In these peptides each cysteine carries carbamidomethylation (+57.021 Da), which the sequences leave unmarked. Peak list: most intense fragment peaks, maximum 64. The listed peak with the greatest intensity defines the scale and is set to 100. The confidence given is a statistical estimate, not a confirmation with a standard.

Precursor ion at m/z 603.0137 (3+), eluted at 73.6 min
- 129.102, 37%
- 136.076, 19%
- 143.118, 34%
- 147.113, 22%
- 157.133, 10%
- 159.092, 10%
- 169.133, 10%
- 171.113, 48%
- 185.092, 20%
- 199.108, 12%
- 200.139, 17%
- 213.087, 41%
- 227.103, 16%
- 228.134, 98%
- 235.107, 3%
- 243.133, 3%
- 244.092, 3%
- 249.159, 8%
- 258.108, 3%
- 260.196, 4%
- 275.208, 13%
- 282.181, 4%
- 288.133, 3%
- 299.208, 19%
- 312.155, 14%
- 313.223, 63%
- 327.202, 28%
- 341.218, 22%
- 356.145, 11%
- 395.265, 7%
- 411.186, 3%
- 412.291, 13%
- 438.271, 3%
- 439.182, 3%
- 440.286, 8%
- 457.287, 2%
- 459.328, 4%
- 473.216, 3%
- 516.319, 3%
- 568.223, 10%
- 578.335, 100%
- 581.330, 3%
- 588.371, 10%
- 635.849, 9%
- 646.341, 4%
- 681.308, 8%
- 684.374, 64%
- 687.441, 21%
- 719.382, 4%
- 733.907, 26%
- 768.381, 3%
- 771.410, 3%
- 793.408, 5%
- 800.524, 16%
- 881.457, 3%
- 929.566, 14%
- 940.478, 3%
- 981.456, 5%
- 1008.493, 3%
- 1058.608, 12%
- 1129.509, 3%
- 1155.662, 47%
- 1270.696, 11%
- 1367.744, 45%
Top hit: LGGIVPDPEEIVEALKK 99%
PTMs: none
Error: +3.0 ppm
Share of listed intensity explained: 86%
Bond coverage: 14 of 16
Precursor neutral mass: 1806.019 Da
Residues whose order the peaks leave open: L1-G2, A14-L15
Fragment ions:
129.102: y1-H2O
143.118: a2
147.113: y1
171.113: b2
185.092: int. PD-CO
199.108: int. PE-CO
200.139: a3
213.087: int. PD
227.103: int. PE
228.134: b3
243.133: int. EI
275.208: y2
312.155: int. VPD
313.223: a4
327.202: int. GGIV
341.218: b4
356.145: int. PEE
412.291: a5
439.182: int. PDPE
440.286: b5
459.328: y4
568.223: int. PDPEE
578.335: y10^2
588.371: y5
635.849: y11^2
681.308: int. PDPEEI
684.374: y12^2
687.441: y6
733.907: y13^2
800.524: y7
929.566: y8
1058.608: y9
1155.662: y10
1270.696: y11
1367.744: y12

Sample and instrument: Protease used: trypsin. Instrument for these spectra: Q Exactive HF.